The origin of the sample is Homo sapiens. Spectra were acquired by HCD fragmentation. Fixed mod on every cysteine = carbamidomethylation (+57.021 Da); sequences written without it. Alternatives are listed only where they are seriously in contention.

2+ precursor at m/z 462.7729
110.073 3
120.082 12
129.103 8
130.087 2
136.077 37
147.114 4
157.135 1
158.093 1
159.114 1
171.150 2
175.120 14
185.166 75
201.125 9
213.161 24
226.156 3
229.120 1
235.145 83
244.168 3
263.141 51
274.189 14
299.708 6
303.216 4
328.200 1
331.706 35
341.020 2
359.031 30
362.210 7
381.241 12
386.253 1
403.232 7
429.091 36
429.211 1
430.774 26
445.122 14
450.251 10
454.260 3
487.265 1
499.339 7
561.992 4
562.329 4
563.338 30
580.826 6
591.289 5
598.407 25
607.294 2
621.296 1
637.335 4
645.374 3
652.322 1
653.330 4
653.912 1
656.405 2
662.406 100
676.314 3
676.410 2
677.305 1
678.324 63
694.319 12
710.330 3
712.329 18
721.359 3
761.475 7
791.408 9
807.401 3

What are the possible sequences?
YVVLM(+15.99)KR
Match confidence: secure
Other candidates: none close

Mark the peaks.
175.120 (y1) | 303.216 (y2) | 450.251 (y3) | 563.338 (y4) | 662.406 (y5) | 331.706 (y5^2+) | 761.475 (y6) | 381.241 (y6^2+) | 263.141 (b2) | 362.210 (b3) | 158.093 (y1-NH3) | 386.253 (y3-CH4SO) | 499.339 (y4-CH4SO) | 598.407 (y5-CH4SO) | 645.374 (y5-NH3) | 299.708 (y5-CH4SO^2+) | 235.145 (a2) | 430.774 (prec-CH4SO^2+) | 454.260 (prec-NH3^2+) | 185.166 (int. VL-CO) | 213.161 (int. VL) | 136.077 (Imm-Y)

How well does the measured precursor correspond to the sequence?
Calculated m/z: 462.7704; error: +5.4 ppm.